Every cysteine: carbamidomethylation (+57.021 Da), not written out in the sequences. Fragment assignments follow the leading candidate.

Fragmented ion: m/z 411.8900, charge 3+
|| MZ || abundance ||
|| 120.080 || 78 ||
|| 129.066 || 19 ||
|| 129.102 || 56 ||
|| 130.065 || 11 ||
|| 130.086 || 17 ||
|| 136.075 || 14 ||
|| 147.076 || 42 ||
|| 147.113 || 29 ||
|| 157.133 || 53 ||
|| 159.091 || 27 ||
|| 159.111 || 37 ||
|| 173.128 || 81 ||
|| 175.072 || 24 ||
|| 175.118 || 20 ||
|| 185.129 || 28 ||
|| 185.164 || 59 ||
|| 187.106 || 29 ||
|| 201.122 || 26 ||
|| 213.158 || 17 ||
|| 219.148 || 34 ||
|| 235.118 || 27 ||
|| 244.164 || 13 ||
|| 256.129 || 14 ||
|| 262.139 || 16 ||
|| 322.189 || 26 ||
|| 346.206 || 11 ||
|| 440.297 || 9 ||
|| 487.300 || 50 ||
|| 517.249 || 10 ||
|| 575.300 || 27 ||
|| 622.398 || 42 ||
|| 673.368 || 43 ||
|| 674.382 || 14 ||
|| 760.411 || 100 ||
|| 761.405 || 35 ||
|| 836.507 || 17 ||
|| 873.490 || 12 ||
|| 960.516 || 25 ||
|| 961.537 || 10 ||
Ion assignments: 147.113 y1 | 244.164 y2 | 487.300 y4 | 673.368 y5 | 760.411 y6 | 873.490 y7 | 960.516 y8 | 175.072 b2 | 129.102 y1-H2O | 130.086 y1-NH3 | 256.129 b3-H2O | 147.076 a2 | 517.249 internal SWSR | 159.091 W immonium
Top hit: SSVSLSWSRPK, probability 99%
Precursor error: -2.6 ppm; Species: Rattus norvegicus; Precursor neutral mass: 1232.648 Da; Order not fixed by the main ion series: S8-R9

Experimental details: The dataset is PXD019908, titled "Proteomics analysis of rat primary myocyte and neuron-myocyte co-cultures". Taxon: Rattus norvegicus. Protein digestion was performed with trypsin. For these measurements the instrument was Q Exactive.